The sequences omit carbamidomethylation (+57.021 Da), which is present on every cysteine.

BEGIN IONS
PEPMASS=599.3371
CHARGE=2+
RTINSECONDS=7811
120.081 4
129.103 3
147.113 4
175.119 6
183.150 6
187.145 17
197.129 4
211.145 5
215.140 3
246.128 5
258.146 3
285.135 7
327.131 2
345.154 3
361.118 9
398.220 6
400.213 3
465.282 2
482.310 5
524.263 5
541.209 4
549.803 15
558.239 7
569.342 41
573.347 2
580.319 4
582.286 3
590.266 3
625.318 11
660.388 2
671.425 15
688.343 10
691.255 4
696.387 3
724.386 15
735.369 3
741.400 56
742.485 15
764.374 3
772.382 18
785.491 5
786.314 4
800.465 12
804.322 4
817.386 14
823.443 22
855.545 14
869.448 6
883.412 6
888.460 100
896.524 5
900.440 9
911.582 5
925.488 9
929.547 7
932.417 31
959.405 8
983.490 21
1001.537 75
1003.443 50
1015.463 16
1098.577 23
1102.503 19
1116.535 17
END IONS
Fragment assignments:
F immonium: 120.081
y1: 175.119
internal-PL-28: 183.150
b2: 197.129
internal-PL: 211.145
y4-17: 465.282
y4: 482.310
y10^2: 549.803
y5: 569.342
y8: 888.460
y9: 1001.537
Best hit: VPLFGDSPPLR
Chance of being right: 99%
Mods: none
Molecular formula: C56H88N14O15
Monoisotopic mass: 1196.6554 Da
Precursor error: +3.6 ppm
Share of listed intensity explained: 32%
Bonds covered: 6 of 10
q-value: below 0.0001
Species: Toxoplasma gondii

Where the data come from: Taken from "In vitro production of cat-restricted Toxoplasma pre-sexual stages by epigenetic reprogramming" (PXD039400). Species in the dataset: Homo sapiens and Toxoplasma gondii RH. Recorded for this sample: strain: RH AP2XII-1 mAID / AP2XI-2 mAID; material: infected human foreskin fibroblast cells; genotype: AP2XII-1 and AP2XI-2 conditional double knockdown (auxin-inducible degron); treatment: indole-3-acetic acid (AP2 depletion); time: 48 h; medium: DMEM with 10% fetal bovine serum. Proteolytic enzyme: trypsin. What were the spectra measured on? Q Exactive HF.